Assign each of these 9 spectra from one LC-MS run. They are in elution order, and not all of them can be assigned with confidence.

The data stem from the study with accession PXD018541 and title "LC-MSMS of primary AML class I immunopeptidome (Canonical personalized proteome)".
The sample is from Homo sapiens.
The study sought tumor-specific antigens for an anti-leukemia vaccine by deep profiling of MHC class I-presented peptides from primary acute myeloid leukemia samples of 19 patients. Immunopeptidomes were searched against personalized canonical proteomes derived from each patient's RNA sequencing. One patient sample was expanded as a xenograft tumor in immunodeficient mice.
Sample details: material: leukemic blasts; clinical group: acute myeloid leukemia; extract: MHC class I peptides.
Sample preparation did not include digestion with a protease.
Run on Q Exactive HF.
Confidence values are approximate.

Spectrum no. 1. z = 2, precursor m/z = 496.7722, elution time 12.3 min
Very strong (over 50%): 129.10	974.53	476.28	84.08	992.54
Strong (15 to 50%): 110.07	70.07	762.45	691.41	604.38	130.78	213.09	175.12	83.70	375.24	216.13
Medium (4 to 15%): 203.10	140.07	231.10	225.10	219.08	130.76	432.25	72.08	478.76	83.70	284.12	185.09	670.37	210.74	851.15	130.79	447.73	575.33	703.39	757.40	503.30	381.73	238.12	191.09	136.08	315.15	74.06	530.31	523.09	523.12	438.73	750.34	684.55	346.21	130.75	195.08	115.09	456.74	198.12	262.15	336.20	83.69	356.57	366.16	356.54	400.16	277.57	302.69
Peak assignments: [(74.06, "immonium T"), (84.08, "immonium K-NH3"), (175.12, "y1"), (203.10, "a2"), (213.09, "b2-H2O"), (231.10, "b2"), (262.15, "y2"), (284.12, "b3-H2O"), (302.69, "y5++"), (346.21, "y6++"), (375.24, "y3"), (381.73, "y7++"), (432.25, "y8++"), (476.28, "y4"), (604.38, "y5"), (691.41, "y6"), (762.45, "y7"), (992.54, "p")]
Top hit: ETASKTLSR (99%)
PTMs: none
Elemental formula: C40H73N13O16
Calculated mass: 991.5298 Da
Bond coverage: 8 of 8

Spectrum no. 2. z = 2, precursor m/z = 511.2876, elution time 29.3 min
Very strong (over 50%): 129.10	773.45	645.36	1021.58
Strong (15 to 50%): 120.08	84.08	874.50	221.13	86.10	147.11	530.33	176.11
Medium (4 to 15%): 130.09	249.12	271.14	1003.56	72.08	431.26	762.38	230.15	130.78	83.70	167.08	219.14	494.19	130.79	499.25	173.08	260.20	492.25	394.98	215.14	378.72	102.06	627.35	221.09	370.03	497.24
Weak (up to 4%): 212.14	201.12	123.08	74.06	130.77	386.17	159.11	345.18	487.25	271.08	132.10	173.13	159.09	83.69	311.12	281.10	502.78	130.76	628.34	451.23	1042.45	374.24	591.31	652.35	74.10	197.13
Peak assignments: [(72.08, "immonium V"), (74.06, "immonium T"), (84.08, "immonium K-NH3"), (86.10, "immonium L/I"), (120.08, "immonium F"), (129.10, "y1-H2O"), (130.09, "y1-NH3"), (147.11, "y1"), (212.14, "int TK-H2O"), (221.13, "a2"), (230.15, "int TK"), (249.12, "b2"), (260.20, "y2"), (271.14, "int VGN"), (345.18, "int TKD"), (374.24, "y3"), (378.72, "y7-NH3++"), (386.17, "int DVGN"), (431.26, "y4"), (492.25, "b4"), (502.78, "p-NH3++"), (530.33, "y5"), (591.31, "b5"), (627.35, "y6-H2O"), (645.36, "y6"), (762.38, "b7"), (773.45, "y7"), (874.50, "y8"), (1021.58, "p")]
Top hit: FTKDVGNIK (99%)
PTMs: none
Elemental formula: C46H76N12O14
Calculated mass: 1020.5604 Da
Bond coverage: 8 of 8

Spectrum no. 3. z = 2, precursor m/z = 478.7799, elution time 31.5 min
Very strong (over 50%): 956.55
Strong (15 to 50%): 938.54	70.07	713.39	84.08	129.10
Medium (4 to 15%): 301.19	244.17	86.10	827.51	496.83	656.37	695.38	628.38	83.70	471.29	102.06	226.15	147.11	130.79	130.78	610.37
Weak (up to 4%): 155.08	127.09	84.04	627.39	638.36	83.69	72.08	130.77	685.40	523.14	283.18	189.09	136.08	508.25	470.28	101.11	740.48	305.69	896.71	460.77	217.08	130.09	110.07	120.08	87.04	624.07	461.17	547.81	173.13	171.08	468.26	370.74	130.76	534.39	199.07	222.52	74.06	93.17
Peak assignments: [(70.07, "immonium P"), (84.04, "immonium E-H2O"), (84.08, "immonium K-NH3"), (86.10, "immonium L/I"), (101.11, "immonium K"), (102.06, "a1"), (129.10, "y1-H2O"), (130.09, "y1-NH3"), (147.11, "y1"), (189.09, "a2"), (199.07, "b2-H2O"), (217.08, "b2"), (226.15, "y2-H2O"), (244.17, "y2"), (283.18, "y3-H2O"), (301.19, "y3"), (305.69, "y6-NH3++"), (370.74, "y7++"), (468.26, "b4-H2O"), (471.29, "y5"), (610.37, "y6-NH3"), (627.39, "y6"), (628.38, "a6"), (638.36, "b6-H2O"), (656.37, "b6"), (685.40, "a7"), (695.38, "b7-H2O"), (713.39, "b7"), (740.48, "y7"), (827.51, "y8"), (956.55, "p")]
Top hit: ESIRGIGPK (99%)
PTMs: none
Elemental formula: C41H73N13O13
Calculated mass: 955.5451 Da
Bond coverage: 7 of 8

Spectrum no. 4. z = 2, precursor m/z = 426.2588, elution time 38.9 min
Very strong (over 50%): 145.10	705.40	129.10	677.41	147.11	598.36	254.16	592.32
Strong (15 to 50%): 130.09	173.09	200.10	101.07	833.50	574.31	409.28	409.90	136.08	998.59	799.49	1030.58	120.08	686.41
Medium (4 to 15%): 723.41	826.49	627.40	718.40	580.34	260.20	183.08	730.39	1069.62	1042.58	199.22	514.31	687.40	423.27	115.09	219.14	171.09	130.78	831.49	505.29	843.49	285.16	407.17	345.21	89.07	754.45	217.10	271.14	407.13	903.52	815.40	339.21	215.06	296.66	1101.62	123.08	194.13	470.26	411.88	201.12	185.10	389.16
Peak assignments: [(129.10, "y1-H2O"), (130.09, "y1-NH3"), (147.11, "y1"), (260.20, "y2"), (296.66, "b6++"), (505.29, "b5"), (574.31, "b6-H2O"), (592.32, "b6"), (677.41, "a7"), (705.40, "b7"), (754.45, "y7")]
Top hit: PPPGRSLK (65%)

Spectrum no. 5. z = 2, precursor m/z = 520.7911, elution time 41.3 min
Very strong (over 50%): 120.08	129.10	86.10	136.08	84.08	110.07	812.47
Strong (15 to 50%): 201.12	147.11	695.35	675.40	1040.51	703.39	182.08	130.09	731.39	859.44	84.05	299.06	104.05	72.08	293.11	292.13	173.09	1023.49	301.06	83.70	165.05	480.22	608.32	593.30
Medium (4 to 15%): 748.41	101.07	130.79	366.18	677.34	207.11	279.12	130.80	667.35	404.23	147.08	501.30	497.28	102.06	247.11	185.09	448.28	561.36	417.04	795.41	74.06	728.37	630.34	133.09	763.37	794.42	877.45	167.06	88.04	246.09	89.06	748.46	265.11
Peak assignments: [(74.06, "immonium T"), (84.08, "immonium K-NH3"), (86.10, "immonium L/I"), (88.04, "a1"), (110.07, "immonium H"), (129.10, "y1-H2O"), (130.09, "y1-NH3"), (147.11, "y1"), (201.12, "a2"), (366.18, "b3"), (448.28, "y4"), (480.22, "b4"), (561.36, "y5"), (593.30, "b5"), (675.40, "y6"), (763.37, "b7-H2O"), (812.47, "y7")]
Top hit: DIHNISTLK (99%)
PTMs: none
Elemental formula: C45H77N13O15
Calculated mass: 1039.5662 Da
Bond coverage: 5 of 8

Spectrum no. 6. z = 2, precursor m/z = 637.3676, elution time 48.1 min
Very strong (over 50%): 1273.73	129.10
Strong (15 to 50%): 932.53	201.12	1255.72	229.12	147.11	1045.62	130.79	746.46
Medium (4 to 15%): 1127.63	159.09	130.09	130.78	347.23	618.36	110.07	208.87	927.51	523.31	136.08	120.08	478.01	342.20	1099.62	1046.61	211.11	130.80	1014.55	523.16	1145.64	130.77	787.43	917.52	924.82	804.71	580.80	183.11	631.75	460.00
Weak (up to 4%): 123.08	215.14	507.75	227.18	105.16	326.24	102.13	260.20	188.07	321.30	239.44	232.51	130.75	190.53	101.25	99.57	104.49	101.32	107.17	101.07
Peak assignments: [(129.10, "y1-H2O"), (130.09, "y1-NH3"), (147.11, "y1"), (159.09, "immonium W"), (201.12, "a2"), (211.11, "b2-H2O"), (229.12, "b2"), (260.20, "y2"), (342.20, "b3"), (347.23, "y3"), (523.31, "y8++"), (618.36, "y5"), (746.46, "y6"), (927.51, "b7"), (932.53, "y7"), (1014.55, "b8"), (1045.62, "y8"), (1099.62, "a9"), (1127.63, "b9"), (1273.73, "p")]
Top hit: EVLWKRDSLK (99%)
PTMs: none
Elemental formula: C58H96N16O16
Calculated mass: 1272.7190 Da
Bond coverage: 7 of 9

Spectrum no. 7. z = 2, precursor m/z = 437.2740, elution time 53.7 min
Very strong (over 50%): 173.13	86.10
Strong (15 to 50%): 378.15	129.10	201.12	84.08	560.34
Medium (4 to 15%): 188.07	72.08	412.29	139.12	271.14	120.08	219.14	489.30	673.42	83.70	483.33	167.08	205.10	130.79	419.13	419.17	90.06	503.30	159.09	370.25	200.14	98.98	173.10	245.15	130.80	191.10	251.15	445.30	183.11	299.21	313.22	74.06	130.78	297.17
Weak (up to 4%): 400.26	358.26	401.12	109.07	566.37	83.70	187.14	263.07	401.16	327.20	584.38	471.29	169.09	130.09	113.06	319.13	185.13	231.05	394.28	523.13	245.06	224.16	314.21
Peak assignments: [(72.08, "immonium V"), (74.06, "immonium T"), (84.08, "immonium K-NH3"), (86.10, "immonium L/I"), (90.06, "y1"), (173.13, "a2"), (183.11, "b2-H2O"), (185.13, "int IA"), (191.10, "y2"), (200.14, "int AK"), (201.12, "b2"), (245.15, "y5++"), (299.21, "int AKV"), (313.22, "int IAK"), (314.21, "b3"), (370.25, "int AKVA"), (400.26, "int KVAT"), (412.29, "int IAKV"), (471.29, "y5-H2O"), (489.30, "y5"), (560.34, "y6"), (673.42, "y7")]
Top hit: SLIAKVATA (40%); else ISIAKAGIT (35%)
The evidence is split between these peptides.

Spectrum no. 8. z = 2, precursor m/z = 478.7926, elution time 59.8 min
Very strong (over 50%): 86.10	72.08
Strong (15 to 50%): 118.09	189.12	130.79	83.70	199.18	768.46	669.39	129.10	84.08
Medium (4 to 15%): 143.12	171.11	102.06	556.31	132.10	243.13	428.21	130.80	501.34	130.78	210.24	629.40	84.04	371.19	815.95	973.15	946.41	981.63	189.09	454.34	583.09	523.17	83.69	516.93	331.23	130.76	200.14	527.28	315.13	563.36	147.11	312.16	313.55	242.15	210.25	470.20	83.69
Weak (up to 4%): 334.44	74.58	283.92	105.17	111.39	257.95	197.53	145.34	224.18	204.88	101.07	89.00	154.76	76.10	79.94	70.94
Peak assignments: [(72.08, "immonium V"), (84.04, "immonium E-H2O"), (84.08, "immonium K-NH3"), (86.10, "immonium L/I"), (102.06, "immonium E"), (118.09, "y1"), (171.11, "y2-H2O"), (189.12, "y2"), (224.18, "b2-H2O"), (315.13, "int NEA"), (428.21, "int INEA"), (556.31, "b5"), (669.39, "b6"), (768.46, "b7")]
Top hit: KINEAIVAV (80%)

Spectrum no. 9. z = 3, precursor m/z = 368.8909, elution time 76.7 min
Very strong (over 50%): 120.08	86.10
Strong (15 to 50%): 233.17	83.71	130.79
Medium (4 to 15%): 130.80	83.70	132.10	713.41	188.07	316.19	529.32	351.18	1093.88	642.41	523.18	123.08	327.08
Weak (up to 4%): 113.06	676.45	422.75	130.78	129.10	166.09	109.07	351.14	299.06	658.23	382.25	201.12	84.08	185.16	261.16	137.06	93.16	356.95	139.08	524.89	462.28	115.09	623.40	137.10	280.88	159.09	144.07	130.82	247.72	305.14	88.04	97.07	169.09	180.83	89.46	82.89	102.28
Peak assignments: nothing assigned
Top hit: unassigned